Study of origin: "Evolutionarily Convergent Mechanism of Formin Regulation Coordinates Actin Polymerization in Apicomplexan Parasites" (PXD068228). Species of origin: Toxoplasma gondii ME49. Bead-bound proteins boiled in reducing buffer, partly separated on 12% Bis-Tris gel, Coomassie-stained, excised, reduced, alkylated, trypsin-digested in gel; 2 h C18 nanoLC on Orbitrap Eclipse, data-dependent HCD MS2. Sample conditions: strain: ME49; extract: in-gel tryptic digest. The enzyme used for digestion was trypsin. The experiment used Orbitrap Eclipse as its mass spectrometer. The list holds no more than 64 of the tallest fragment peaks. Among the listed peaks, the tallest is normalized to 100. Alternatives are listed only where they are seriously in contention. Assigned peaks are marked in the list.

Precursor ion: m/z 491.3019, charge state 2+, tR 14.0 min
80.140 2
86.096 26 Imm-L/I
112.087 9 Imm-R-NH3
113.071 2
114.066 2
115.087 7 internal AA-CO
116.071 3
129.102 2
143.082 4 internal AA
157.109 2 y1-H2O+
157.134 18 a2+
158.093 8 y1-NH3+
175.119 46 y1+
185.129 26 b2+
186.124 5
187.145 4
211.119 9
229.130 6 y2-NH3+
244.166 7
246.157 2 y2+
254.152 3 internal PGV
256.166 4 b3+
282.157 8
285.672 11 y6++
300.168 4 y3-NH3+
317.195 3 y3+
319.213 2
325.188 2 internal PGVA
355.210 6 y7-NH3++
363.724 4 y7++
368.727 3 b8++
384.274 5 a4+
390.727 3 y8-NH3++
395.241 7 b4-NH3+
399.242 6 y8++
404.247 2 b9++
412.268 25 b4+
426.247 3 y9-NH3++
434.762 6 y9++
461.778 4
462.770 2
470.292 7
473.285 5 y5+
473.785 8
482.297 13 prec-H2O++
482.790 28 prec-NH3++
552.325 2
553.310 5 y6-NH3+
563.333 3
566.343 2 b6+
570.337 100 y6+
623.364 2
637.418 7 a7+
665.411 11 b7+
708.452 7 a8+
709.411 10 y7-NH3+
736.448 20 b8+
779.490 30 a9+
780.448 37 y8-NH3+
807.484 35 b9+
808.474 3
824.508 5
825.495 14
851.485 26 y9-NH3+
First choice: LAARPGVAAR
Probability correct: 0.99
Formula: C42H76N16O11 | Matched intensity: 86% | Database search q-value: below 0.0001 | Protein match: Uncharacterized protein (TGME49_263320, A0A125YZ15) | Species: Toxoplasma gondii | Residues whose order the peaks leave open: none